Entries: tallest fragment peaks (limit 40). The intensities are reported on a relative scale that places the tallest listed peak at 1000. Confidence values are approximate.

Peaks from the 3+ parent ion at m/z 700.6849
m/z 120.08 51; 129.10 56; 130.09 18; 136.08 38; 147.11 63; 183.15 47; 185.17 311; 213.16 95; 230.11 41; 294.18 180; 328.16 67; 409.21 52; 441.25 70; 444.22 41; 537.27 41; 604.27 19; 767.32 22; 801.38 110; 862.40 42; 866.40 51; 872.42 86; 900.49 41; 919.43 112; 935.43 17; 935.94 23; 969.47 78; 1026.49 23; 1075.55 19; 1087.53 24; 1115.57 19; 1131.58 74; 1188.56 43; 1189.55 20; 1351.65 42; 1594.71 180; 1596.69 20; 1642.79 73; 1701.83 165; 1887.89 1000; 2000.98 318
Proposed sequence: VLGETRPSSFGPATYQDFK, very high
Modifications: none; Chemical formula: C95H142N24O30; Precursor mass error: +0.2 ppm; Bond coverage: 11 of 18; Protein match: Calpain-A-like isoform X4 (LOC113505203, A0A7E5WS21); Protein positions: 100-118; Taxon: Trichoplusia ni; Neutral mass: 2099.033 Da
Ion assignments:
m/z 120.08 51 "Imm-F"; 129.10 56 "y1-18"; 130.09 18 "y1-17"; 136.08 38 "Imm-Y"; 147.11 63 "y1"; 183.15 47 "unassigned"; 185.17 311 "a2"; 213.16 95 "b2"; 230.11 41 "unassigned"; 294.18 180 "y2"; 328.16 67 "unassigned"; 409.21 52 "y3"; 441.25 70 "unassigned"; 444.22 41 "GETR internal"; 537.27 41 "y4"; 604.27 19 "unassigned"; 767.32 22 "unassigned"; 801.38 110 "y6"; 862.40 42 "unassigned"; 866.40 51 "unassigned"; 872.42 86 "y7"; 900.49 41 "unassigned"; 919.43 112 "unassigned"; 935.43 17 "y17-18^2"; 935.94 23 "y17-17^2"; 969.47 78 "y8"; 1026.49 23 "y9"; 1075.55 19 "unassigned"; 1087.53 24 "unassigned"; 1115.57 19 "unassigned"; 1131.58 74 "b11"; 1188.56 43 "unassigned"; 1189.55 20 "unassigned"; 1351.65 42 "unassigned"; 1594.71 180 "unassigned"; 1596.69 20 "unassigned"; 1642.79 73 "unassigned"; 1701.83 165 "y15"; 1887.89 1000 "y17"; 2000.98 318 "y18"

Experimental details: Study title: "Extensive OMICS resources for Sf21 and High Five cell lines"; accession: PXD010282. The study covers Spodoptera frugiperda and Trichoplusia ni. Digestion of the proteins employed trypsin. Fragments with a clear isotope pattern were recalculated as singly charged ions.